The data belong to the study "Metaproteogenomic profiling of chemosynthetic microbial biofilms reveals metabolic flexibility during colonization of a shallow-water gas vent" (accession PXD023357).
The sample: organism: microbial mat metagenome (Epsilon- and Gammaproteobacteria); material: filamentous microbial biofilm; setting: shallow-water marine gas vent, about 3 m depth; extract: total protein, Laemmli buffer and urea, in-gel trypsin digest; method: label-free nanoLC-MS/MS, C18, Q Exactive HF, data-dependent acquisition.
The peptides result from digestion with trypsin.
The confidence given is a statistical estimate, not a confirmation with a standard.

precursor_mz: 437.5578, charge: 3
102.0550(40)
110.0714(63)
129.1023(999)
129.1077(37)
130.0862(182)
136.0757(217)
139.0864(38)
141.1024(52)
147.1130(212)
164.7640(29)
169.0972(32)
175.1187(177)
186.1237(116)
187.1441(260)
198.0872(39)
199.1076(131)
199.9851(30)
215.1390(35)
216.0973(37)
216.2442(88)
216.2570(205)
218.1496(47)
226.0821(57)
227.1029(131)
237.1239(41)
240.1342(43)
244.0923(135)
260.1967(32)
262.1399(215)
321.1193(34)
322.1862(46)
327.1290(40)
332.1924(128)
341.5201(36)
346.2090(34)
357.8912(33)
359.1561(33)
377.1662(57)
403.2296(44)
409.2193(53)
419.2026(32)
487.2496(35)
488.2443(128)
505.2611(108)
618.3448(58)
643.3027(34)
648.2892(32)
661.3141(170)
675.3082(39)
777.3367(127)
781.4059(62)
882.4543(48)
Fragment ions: 147.1130 is y1 +K; 262.1399 is y2 +D; 377.1662 is y3 +D; 505.2611 is y4 +K; 618.3448 is y5 +L; 781.4059 is y6 +Y; 882.4543 is y7 +T; 186.1237 is b2 +GK; 129.1023 is y1-18; 130.0862 is y1-17; 359.1561 is y3-18; 487.2496 is y4-18; 169.0972 is b2-17; 675.3082 is b6-18; 102.0550 is imm. E; 136.0757 is imm. Y
Ranked matches: {"GKNETYLKDDK": "99%"}
Modifications: none | Elemental formula: C56H91N15O21 | Theoretical neutral mass: 1309.6514 Da | Mass error: +0.1 ppm | Intensity explained: 48% | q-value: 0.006